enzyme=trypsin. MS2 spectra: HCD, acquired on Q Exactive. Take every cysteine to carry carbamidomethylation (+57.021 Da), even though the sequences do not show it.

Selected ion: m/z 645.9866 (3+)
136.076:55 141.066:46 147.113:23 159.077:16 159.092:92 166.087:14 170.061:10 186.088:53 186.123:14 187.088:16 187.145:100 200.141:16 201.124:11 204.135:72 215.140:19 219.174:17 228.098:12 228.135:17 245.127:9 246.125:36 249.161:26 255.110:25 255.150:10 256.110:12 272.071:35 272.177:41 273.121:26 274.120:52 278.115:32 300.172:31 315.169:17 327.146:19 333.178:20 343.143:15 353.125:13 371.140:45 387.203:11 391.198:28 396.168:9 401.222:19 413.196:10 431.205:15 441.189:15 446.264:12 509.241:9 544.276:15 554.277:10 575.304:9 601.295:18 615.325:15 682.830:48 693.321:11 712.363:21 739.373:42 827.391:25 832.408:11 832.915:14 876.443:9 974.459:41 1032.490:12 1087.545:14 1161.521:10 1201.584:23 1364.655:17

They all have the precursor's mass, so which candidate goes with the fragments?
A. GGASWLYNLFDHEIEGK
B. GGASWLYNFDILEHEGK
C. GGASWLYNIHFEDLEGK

The answer is A. In terms of matched b and y ions, the counts are 18 for A, 14 for B and 15 for C.

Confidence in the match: firm
Identified fragments: 147.113 is y1, 204.135 is y2, 333.178 is y3, 446.264 is y4, 575.304 is y5, 712.363 is y6, 827.391 is y7, 974.459 is y8, 1087.545 is y9, 544.276 is y9^2, 1201.584 is y10, 601.295 is y10^2, 1364.655 is y11, 682.830 is y11^2, 739.373 is y12^2, 832.408 is y13^2, 186.088 is b3, 273.121 is b4, 186.123 is y2-H2O, 315.169 is y3-H2O, 255.110 is b4-H2O, 441.189 is b5-H2O, 554.277 is b6-H2O, 245.127 is a4, 141.066 is int. AS-H2O, 159.077 is int. AS, 200.141 is int. NL-CO, 228.135 is int. NL, 246.125 is int. SW-CO, 256.110 is int. SW-H2O, 272.177 is int. WL-CO, 274.120 is int. SW, 278.115 is int. YN, 300.172 is int. WL, 387.203 is int. SWL, 391.198 is int. LYN, 509.241 is int. HEIE, 136.076 is Y immonium, 159.092 is W immonium, 832.915 is y13^2 isotope